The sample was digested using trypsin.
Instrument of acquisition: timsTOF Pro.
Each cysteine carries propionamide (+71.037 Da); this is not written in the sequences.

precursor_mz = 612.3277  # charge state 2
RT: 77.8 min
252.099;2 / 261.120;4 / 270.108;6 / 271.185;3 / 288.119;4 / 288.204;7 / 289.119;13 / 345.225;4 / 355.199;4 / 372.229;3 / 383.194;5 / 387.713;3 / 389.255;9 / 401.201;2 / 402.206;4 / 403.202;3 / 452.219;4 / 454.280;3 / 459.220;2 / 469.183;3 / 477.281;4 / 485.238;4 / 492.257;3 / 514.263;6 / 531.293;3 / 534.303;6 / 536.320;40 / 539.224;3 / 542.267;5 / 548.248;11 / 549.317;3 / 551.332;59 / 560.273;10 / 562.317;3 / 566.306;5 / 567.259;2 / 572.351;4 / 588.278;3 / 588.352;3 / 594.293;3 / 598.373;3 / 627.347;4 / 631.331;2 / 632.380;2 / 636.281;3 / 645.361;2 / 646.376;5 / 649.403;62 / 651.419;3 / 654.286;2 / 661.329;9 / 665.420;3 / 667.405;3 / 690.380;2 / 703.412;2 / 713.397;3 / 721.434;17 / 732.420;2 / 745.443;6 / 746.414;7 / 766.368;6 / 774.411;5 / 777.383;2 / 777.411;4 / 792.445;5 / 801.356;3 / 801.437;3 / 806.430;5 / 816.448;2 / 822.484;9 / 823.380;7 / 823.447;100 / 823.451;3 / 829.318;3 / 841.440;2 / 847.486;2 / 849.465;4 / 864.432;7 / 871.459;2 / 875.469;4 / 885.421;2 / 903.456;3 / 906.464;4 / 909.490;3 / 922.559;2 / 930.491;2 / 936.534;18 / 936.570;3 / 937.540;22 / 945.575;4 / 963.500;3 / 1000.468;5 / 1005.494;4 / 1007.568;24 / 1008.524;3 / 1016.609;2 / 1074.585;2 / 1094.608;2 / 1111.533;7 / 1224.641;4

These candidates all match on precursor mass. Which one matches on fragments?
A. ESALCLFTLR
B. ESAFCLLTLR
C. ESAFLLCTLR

It's A: ESALCLFTLR. Matches among the b and y ions: 10 for A, 6 for B and 6 for C.

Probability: 0.99
Peaks accounted for:
- 288.20: y2
- 389.26: y3
- 536.32: y4
- 649.40: y5
- 823.45: y6
- 936.53: y7
- 1007.57: y8
- 1094.61: y9
- 288.12: b3
- 401.20: b4
- 372.23: y3-NH3
- 632.38: y5-NH3
- 806.43: y6-NH3
- 270.11: b3-H2O
- 383.19: b4-H2O